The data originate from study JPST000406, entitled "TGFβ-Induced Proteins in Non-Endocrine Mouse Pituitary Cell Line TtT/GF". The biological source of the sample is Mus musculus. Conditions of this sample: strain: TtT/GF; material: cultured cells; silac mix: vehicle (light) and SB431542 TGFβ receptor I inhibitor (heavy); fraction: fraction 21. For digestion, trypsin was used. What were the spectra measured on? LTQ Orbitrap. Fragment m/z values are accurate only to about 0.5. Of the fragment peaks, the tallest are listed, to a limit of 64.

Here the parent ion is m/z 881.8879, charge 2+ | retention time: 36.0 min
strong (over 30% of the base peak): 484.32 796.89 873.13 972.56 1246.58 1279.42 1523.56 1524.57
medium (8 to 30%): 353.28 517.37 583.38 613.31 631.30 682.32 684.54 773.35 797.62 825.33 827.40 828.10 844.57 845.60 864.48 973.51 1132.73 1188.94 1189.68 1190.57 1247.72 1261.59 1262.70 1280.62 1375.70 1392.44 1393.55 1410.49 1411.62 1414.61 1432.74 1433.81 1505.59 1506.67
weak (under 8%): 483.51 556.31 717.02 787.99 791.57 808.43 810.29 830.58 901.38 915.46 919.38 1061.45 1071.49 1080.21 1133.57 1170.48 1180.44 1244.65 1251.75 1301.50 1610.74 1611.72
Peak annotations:
m/z 353.28: y3
m/z 484.32: y4
m/z 583.38: y5
m/z 684.54: y6
m/z 844.57: y7
m/z 915.46: y8
m/z 972.56: y9
m/z 1132.73: y10
m/z 1189.68: y11
m/z 1246.58: y12
m/z 1375.70: y13
m/z 1432.74: y14
m/z 717.02: y14^2+
m/z 796.89: y15^2+
m/z 825.33: y16^2+
m/z 517.37: b5
m/z 631.30: b7
m/z 791.57: b8
m/z 919.38: b10
m/z 1180.44: b12
m/z 1279.42: b13
m/z 1410.49: b14
m/z 1523.56: b15
m/z 1610.74: b16
m/z 827.40: y7-NH3
m/z 1414.61: y14-H2O
m/z 787.99: y15-H2O^2+
m/z 556.31: b6-H2O
m/z 613.31: b7-H2O
m/z 773.35: b8-H2O
m/z 901.38: b10-H2O
m/z 1061.45: b11-H2O
m/z 1261.59: b13-H2O
m/z 1392.44: b14-H2O
m/z 1505.59: b15-H2O
m/z 873.13: p-H2O^2+
m/z 845.60: y7 M+1
m/z 973.51: y9 M+1
m/z 1133.57: y10 M+1
m/z 1190.57: y11 M+1
m/z 1247.72: y12 M+1
m/z 1262.70: b13-H2O M+1
m/z 1280.62: b13 M+1
m/z 1393.55: b14-H2O M+1
m/z 1411.62: b14 M+1
m/z 1433.81: y14 M+1
m/z 1506.67: b15-H2O M+1
m/z 1524.57: b15 M+1
m/z 1611.72: b16 M+1
Leading candidate: LGC[Carbamidomethyl]GEGGC[Carbamidomethyl]GAC[Carbamidomethyl]TVMISK[Label:13C(6)] [0.99]
Bonds covered: 16 of 16; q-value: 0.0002; Species: Mus musculus